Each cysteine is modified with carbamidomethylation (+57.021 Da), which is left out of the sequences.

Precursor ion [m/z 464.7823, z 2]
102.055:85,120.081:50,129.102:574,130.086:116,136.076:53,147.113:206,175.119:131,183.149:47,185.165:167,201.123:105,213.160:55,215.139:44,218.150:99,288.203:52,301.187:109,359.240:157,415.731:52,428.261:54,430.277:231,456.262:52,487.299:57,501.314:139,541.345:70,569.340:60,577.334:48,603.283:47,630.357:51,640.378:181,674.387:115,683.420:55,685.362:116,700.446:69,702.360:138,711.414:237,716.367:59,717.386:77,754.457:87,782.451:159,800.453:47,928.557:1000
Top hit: KVLANNAAK
How sure: 90%
Lower-ranked matches: AKVQAAAAAK, 5%
Modified residues: none
Chemical formula: C40H73N13O12
Calculated monoisotopic mass: 927.5502 Da
Share of listed intensity explained: 54%
Backbone bonds with an ion: 3 of 8
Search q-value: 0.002
Fragment assignments under the best match: 147.113 = y1, 218.150 = y2, 640.378 = b6, 711.414 = b7, 782.451 = b8, 129.102 = y1-H2O, 130.086 = y1-NH3, 201.123 = y2-NH3, 683.420 = a7, 754.457 = a8, 928.557 = parent

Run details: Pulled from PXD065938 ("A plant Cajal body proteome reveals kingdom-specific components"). Species sampled: Nicotiana benthamiana. Recorded for this sample: material: leaf nuclear fractions and isolated Cajal bodies; extract: fluorescence-activated sorted nuclei and particles, crosslink reversed; method: label-free, Orbitrap Exploris 480, top20 HCD; pooled peak list. Proteolytic enzyme: trypsin. Fragments with a clear isotope pattern were recalculated as singly charged ions.